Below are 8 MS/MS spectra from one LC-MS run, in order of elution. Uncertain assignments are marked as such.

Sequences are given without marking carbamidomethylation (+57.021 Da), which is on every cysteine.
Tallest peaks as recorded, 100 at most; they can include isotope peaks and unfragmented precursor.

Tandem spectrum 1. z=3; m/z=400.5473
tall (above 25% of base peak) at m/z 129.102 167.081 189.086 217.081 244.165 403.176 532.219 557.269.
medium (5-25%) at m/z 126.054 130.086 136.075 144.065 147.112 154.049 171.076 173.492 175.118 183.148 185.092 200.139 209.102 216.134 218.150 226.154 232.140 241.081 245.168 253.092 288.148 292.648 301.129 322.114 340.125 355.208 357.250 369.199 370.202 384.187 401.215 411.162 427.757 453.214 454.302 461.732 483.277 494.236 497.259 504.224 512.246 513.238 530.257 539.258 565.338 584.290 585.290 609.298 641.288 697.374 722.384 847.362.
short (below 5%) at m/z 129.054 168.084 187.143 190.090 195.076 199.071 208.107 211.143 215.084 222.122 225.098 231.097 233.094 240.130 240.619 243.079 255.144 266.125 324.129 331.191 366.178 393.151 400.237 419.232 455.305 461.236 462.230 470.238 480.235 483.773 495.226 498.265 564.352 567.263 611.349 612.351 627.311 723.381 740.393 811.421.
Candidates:
* SEEGSKQPLPK - firm
Matched peaks:
ion	m/z
y1	147.112
y2	244.165
y3	357.250
y4	454.302
y8 2+	427.757
b2	217.081
y1-H2O	129.102
y1-NH3	130.086
y2-H2O	226.154
y5-NH3	565.338
y9-H2O 2+	483.277
b2-H2O	199.071
b6-NH3 2+	301.129
a2	189.086
int. GSKQ	401.215
a2 M+1	190.090
y2 M+1	245.168
y4 M+1	455.305
y9-H2O 2+ M+1	483.773
Probably co-isolated: RMDEISDHAK (3+, m/z 401.19): y2 218.150, b2 288.148, y3 355.208, b3 403.176, y4 470.238, b4 532.219, y5 557.269, b7 847.362

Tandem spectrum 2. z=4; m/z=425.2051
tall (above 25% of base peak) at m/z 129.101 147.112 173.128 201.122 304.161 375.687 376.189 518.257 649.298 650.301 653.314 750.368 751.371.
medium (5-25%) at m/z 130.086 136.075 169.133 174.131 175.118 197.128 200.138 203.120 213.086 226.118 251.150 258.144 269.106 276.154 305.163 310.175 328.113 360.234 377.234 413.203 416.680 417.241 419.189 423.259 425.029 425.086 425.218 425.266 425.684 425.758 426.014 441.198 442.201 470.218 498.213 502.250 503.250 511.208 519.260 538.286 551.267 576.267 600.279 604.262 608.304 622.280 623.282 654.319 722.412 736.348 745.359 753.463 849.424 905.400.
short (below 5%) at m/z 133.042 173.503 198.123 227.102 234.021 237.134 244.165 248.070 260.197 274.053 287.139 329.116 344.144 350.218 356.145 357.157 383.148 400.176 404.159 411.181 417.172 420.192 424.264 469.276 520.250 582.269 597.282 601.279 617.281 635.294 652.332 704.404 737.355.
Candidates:
* SCLHVPVCKDPEEK - good
Matched peaks:
ion	m/z
y1	147.112
y2	276.154
y4	502.250
y5	617.281
y6	745.359
y7	905.400
y9 2+	551.267
b2	248.070
b4	498.213
b5	597.282
y1-H2O	129.101
y1-NH3	130.086
y2-H2O	258.144
a4	470.218
C(cam) immonium	133.042
y4 M+1	503.250

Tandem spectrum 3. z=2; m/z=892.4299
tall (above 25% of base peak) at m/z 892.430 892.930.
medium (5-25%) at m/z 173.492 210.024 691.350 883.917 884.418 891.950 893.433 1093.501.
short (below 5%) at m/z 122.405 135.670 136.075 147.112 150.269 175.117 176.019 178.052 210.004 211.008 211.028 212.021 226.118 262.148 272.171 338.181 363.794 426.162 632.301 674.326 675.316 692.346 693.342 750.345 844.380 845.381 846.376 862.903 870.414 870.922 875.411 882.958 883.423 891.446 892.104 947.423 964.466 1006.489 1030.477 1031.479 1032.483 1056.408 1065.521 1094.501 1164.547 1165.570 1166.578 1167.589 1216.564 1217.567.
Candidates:
* RFTSNATWEPQQYR - good
Matched peaks:
ion	m/z
y1	175.117
y2	338.181
y5	691.350
y7	1006.489
b8	964.466
b9	1093.501
y5-NH3	674.326
b8-NH3	947.423
precursor-H2O 2+	883.423
precursor-NH3 2+	883.917
precursor 2+	892.430
int. PQ	226.118
Y immonium	136.075
precursor-NH3 2+ M+1	884.418
precursor 2+ M+1	892.930
precursor 2+ M+2	893.433
b9 M+1	1094.501

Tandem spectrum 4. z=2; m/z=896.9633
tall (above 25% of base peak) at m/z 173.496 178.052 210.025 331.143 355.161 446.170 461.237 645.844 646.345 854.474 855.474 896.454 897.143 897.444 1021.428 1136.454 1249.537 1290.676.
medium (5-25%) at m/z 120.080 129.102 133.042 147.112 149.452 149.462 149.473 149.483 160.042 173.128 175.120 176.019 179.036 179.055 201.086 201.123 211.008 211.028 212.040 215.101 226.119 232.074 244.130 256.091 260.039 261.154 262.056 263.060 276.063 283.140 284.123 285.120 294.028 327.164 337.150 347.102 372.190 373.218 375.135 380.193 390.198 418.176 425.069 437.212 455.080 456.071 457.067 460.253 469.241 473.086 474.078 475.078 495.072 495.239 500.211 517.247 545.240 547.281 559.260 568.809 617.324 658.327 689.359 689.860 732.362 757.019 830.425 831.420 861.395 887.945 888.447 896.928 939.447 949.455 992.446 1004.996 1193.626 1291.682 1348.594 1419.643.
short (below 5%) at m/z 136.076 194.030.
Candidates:
* SIGSASPGPGQPPLSSPTR - firm
Matched peaks:
ion	m/z
y1	175.120
y3	373.218
y4	460.253
y5	547.281
y8	854.474
y11 2+	568.809
y12	1193.626
y13	1290.676
y13 2+	645.844
y14 2+	689.359
b2	201.123
b11	939.447
b4-H2O	327.164
a2	173.128
precursor-H2O 2+	887.945
int. PGQ	283.140
int. PGQP	380.193
int. PGPGQ	437.212
y13 2+ M+1	646.345
y14 2+ M+1	689.860
y8 M+1	855.474
precursor-H2O 2+ M+1	888.447
y13 M+1	1291.682
Probably co-isolated: VDCAVLDCEDGVAENK (2+, m/z 897.39): y1 147.112, b2 215.101, y2 261.154, b3 375.135, y3 390.198, b4 446.170, y4 461.237, b5 545.240, y6 617.324, b6 658.327, y8 861.395, y9 1021.428, y10 1136.454, y11 1249.537, y13 1419.643

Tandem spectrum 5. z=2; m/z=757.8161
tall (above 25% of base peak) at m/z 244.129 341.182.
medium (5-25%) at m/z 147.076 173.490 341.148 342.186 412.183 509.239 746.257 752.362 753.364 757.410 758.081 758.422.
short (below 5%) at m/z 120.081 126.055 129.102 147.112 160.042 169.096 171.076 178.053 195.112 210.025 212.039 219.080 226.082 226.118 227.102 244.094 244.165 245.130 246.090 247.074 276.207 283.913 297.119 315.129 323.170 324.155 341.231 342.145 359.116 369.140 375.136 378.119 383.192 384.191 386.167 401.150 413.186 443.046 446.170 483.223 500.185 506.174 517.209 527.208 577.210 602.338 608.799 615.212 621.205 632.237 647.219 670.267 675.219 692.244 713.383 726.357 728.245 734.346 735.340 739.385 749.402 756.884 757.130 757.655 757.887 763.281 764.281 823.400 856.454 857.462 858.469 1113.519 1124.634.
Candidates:
* DMMNEAAPQDAPPQ - firm
Matched peaks:
ion	m/z
y1	147.076
y2	244.129
y3	341.182
y7	752.362
y8	823.400
b2	247.074
b3	378.119
b5	621.205
b6	692.244
b7	763.281
y2-H2O	226.118
y2-NH3	227.102
y3-NH3	324.155
y5-H2O	509.239
y7-H2O	734.346
y7-NH3	735.340
b6-NH3	675.219
b7-NH3	746.257
a2	219.080
int. PP	195.112
int. NE-H2O	226.082
int. NE	244.094
int. MN	246.090
int. PQD	341.148
int. MNE	375.136
int. NEAA	386.167
int. APQD	412.183
int. MNEA	446.170
int. MMNE	506.174
y2 M+1	245.130
y3 M+1	342.186
int. APQD M+1	413.186
y7 M+1	753.364
b7 M+1	764.281

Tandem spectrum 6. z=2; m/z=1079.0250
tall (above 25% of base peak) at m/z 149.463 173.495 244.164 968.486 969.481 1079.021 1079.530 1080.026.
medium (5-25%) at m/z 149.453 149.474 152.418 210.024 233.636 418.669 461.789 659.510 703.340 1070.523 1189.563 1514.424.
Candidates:
* KNLFDNQGNASPPAGPSSMPK - tentative
Matched peaks:
ion	m/z
y2	244.164
y7	703.340
y10	968.486
b11	1189.563
precursor-NH3 2+	1070.523
precursor 2+	1079.021
precursor 2+ M+1	1079.530
precursor 2+ M+2	1080.026

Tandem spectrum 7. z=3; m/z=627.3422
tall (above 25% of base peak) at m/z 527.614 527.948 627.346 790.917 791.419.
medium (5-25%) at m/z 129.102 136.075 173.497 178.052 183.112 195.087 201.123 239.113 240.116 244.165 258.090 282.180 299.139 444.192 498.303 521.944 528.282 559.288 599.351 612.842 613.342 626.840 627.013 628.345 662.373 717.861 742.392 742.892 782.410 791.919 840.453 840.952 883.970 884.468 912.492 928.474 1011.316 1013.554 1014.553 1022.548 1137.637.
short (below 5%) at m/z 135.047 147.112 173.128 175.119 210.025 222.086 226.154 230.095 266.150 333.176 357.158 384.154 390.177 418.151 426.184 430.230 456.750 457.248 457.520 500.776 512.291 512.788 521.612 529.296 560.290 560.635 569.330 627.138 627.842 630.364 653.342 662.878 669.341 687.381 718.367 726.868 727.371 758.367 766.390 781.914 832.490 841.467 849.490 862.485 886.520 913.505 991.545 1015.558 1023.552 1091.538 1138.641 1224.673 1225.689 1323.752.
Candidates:
* LSVPCVSPKPQKPWEK - firm
Matched peaks:
ion	m/z
y1	147.112
y4	559.288
y5	687.381
y7	912.492
y7 2+	456.750
y9	1137.637
y9 2+	569.330
y10	1224.673
y10 2+	612.842
y11	1323.752
y11 2+	662.373
y12 2+	742.392
y13 2+	790.917
y13 3+	527.614
y14 2+	840.453
y14 3+	560.635
y15 2+	883.970
b2	201.123
y1-H2O	129.102
y8-NH3 2+	512.291
y13-H2O 2+	781.914
y13-NH3 2+	782.410
b2-H2O	183.112
b3-H2O	282.180
a2	173.128
precursor 3+	627.346
int. VPC	357.158
int. SVPC	444.192
int. PCVSPK	669.341
int. PQKPWE	766.390
y7 2+ M+1	457.248
y8-NH3 2+ M+1	512.788
y13 3+ M+1	527.948
y13 3+ M+2	528.282
y4 M+1	560.290
y10 2+ M+1	613.342
y11 2+ M+1	662.878
y12 2+ M+1	742.892
y13 2+ M+1	791.419
y13 2+ M+2	791.919
y14 2+ M+1	840.952
y15 2+ M+1	884.468
y9 M+1	1138.641
Probably co-isolated: YYGINDPVADK (2+, m/z 627.80): y3 333.176, b3 384.154, y5 529.296, y7 758.367, y9 928.474, y10 1091.538

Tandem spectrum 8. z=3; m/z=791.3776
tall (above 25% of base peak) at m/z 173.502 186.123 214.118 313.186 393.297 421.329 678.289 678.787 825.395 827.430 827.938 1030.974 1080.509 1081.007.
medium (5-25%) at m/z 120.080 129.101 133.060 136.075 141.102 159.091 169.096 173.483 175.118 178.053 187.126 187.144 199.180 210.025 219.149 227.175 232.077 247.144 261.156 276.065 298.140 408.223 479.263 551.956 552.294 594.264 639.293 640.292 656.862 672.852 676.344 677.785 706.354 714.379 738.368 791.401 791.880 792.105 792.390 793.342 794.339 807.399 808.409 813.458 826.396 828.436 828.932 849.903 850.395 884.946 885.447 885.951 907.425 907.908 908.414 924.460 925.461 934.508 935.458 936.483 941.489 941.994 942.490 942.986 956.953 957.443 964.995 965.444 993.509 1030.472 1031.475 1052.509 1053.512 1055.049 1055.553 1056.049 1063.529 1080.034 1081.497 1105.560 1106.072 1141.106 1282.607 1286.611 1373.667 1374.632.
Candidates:
* NVVFVDMGHSAYQVSVCAFNK - firm
Matched peaks:
ion	m/z
y2	261.156
y3	408.223
y4	479.263
y5	639.293
y6	738.368
y7	825.395
y8	924.460
y9	1052.509
y11	1286.611
y12	1373.667
y15 2+	849.903
y17 2+	956.953
y18 2+	1030.472
b2	214.118
b3	313.186
y1-H2O	129.101
y8-NH3	907.425
a2	186.123
F immonium	120.080
Y immonium	136.075
a2 M+1	187.126
y5 M+1	640.292
y7 M+1	826.396
y8 M+1	925.461
y9 M+1	1053.512

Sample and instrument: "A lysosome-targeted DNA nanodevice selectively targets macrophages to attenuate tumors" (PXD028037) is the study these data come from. The sample was prepared from Mus musculus. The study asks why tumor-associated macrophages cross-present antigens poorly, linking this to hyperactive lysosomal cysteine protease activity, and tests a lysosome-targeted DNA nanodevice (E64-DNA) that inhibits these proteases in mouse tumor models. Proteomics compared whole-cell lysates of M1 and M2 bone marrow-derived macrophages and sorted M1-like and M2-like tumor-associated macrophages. Cells lysed in 4% sodium deoxycholate, reduced with DTT, alkylated with iodoacetamide, trypsin digested overnight, SDC removed by TFA precipitation, desalted on Oasis HLB µElution plate; LC-MS/MS on Orbitrap Fusion Lumos. Cleaved with trypsin. Note that the data were acquired on Orbitrap Fusion Lumos with HCD fragmentation.